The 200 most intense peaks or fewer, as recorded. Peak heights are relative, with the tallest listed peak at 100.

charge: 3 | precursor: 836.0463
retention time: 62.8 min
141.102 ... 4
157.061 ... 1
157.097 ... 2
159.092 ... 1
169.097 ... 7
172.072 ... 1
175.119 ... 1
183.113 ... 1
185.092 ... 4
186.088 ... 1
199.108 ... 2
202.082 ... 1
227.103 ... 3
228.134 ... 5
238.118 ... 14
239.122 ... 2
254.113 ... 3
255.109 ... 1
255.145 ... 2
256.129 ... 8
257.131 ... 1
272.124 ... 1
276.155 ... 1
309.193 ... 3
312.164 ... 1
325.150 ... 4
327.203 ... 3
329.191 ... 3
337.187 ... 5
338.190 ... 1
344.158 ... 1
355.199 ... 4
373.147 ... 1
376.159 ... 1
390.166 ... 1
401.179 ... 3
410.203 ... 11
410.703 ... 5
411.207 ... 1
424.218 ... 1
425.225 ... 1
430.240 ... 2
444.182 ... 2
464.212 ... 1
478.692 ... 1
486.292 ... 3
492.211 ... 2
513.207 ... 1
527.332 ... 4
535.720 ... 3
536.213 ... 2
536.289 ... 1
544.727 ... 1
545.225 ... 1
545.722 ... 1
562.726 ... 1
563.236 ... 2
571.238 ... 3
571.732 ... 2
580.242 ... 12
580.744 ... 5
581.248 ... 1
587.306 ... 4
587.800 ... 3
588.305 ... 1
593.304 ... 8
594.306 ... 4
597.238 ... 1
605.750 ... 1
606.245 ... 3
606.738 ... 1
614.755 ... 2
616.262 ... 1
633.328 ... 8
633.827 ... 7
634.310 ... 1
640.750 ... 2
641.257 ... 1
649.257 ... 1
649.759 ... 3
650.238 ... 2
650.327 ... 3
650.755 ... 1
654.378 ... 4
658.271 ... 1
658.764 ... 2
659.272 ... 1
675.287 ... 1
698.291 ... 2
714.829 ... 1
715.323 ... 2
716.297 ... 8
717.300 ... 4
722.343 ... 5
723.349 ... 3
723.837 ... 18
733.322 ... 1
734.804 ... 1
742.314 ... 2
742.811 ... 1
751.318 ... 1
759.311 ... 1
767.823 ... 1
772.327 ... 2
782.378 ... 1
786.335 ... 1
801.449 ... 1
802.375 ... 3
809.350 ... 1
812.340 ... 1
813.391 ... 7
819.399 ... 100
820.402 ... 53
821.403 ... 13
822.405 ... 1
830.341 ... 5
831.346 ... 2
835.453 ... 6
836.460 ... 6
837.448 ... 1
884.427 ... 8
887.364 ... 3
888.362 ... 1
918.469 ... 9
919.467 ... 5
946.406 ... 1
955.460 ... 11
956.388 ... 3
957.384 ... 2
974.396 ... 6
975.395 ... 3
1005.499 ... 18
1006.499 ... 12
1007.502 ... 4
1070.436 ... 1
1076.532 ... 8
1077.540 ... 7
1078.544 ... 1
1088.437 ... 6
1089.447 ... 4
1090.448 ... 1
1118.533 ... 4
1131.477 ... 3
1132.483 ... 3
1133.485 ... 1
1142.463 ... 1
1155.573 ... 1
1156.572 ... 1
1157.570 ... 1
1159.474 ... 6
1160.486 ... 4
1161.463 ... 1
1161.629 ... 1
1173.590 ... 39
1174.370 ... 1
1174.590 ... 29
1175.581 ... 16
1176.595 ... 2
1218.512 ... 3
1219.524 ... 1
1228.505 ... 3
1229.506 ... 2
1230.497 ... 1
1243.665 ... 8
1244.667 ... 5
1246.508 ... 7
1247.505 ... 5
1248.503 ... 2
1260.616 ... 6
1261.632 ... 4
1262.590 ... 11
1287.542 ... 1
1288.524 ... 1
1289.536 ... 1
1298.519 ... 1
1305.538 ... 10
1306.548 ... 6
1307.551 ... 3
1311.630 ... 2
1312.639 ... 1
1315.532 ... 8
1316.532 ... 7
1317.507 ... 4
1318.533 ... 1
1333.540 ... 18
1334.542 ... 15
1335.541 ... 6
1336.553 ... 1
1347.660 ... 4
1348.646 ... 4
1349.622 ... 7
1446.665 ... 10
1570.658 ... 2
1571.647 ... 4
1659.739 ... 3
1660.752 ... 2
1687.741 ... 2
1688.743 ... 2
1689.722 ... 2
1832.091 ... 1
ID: ERDWENGSNASSPASVPEYTGPR 0.99
Modifications: none
Formula: C105H156N32O40
Theoretical neutral mass: 2505.1157 Da
Bond coverage: 18 of 22
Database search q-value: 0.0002
Protein: Calmodulin regulated spectrin-associated protein family, member 3 (Camsap3, A0A8I6AHT4)
Protein positions: 1121-1143
Taxon: Rattus norvegicus
Precursor neutral mass: 2505.117 Da
Peak assignments:
* 819.40 = y7
* 820.40 = y7+i
* 1173.59 = y11
* 1174.59 = y11+i
* 1333.54 = b12
* 1005.50 = y9
* 1334.54 = b12+i
* 238.12 = int(SPA-H2O)
* 821.40 = y7+2i
* 1006.50 = y9+i
* 580.24 = b10²⁺
* 410.20 = y7²⁺
* 1305.54 = a12
* 918.47 = y8
* 593.30 = y5
* 1315.53 = b12-H2O
* 1076.53 = y10
* 256.13 = int(SPA)
* 716.30 = b5
* 1246.51 = b11
* 169.10 = int(PA)
* 1316.53 = b12-H2O+i
* 1077.54 = y10+i
* 1088.44 = b9
* 1260.62 = y12
* 1306.55 = a12+i
* 1335.54 = b12+2i
* 1159.47 = b10
* 974.40 = b8
* 830.34 = b6
* 580.74 = b10²⁺+i
* 919.47 = y8+i
* 410.70 = y7²⁺+i
* 722.34 = y6
* 1247.51 = b11+i
* 1007.50 = y9+2i
* 1160.49 = b10+i
* 1347.66 = y13
* 1089.45 = b9+i
* 717.30 = b5+i
* 141.10 = int(PA-CO)
* 185.09 = int(SP)
* 594.31 = y5+i
* 355.20 = int(PASV)
* 1571.65 = b15-NH3
* 887.36 = b7
* 1228.51 = b11-H2O
* 535.72 = b9-H2O²⁺
* 254.11 = int(SSP-H2O)
* 1131.48 = a10
* 956.39 = b8-H2O
* 227.10 = int(PE)
* 1218.51 = a11
* 975.40 = b8+i
* 1659.74 = a16
* 1307.55 = a12+2i
* 802.38 = y7-NH3
* 329.19 = y3
* 1132.48 = a10+i
* 723.35 = y6+i
* 571.24 = b10-H2O²⁺
* 401.18 = b3
* 199.11 = int(PE-CO)
* 1570.66 = b15-H2O
* 1248.50 = b11+2i
* 1660.75 = a16+i
* 430.24 = y4
* 571.73 = b10-NH3²⁺
* 1229.51 = b11-H2O+i
* 157.10 = int(SP-CO)
* 831.35 = b6+i
* 1687.74 = b16
* 698.29 = b5-H2O
* 614.76 = b11-H2O²⁺
* 1688.74 = b16+i
* 957.38 = b8-H2O+i
* 239.12 = int(SPA-H2O)+i
* 255.15 = y2-NH3
* 658.76 = b12-NH3²⁺
* 742.31 = b14-H2O²⁺
* 444.18 = b7²⁺
* 536.21 = b9-NH3²⁺
* 822.41 = y7+3i
* 159.09 = immonium W
* 581.25 = b10²⁺+2i
* 1156.57 = y11-NH3
* 1157.57 = y11-NH3+i
* 658.27 = b12-H2O²⁺
* 272.12 = int(SSP)
* 1336.55 = b12+3i
* 411.21 = y7²⁺+2i
* 1133.49 = a10+2i
* 544.73 = b9²⁺
* 1219.52 = a11+i
* 175.12 = y1
* 742.81 = b14-H2O²⁺+i
* 946.41 = a8
* 312.16 = y3-NH3
* 545.72 = b9²⁺+2i
* 202.08 = int(SN)
* 888.36 = b7+i
* 1078.54 = y10+2i
* 1155.57 = y11-H2O
* 390.17 = int(PEY)
* 1090.45 = b9+2i
* 751.32 = b14²⁺
* 1070.44 = b9-H2O
* 478.69 = b8-H2O²⁺
* 257.13 = int(SPA)+i
* 172.07 = int(NG)
* 186.09 = int(NA)
* 545.23 = b9²⁺+i
* 373.15 = int(NGSN)

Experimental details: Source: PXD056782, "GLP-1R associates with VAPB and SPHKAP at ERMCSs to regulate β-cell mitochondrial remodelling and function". Taxon: Rattus norvegicus. The study asks how the activated GLP-1 receptor in pancreatic beta cells links to mitochondrial remodelling. Anti-FLAG co-immunoprecipitates from rat INS-1 832/3 cells stably expressing SNAP/FLAG-tagged human GLP-1R were analysed by label-free LC-MS/MS to define receptor interactors under vehicle versus brief agonist stimulation. The sample: material: beta cell line (insulinoma cells); extract: anti-FLAG co-immunoprecipitate, on-bead tryptic digest. The proteins were cleaved with trypsin. Instrument used: Q Exactive. Fragmentation used: HCD.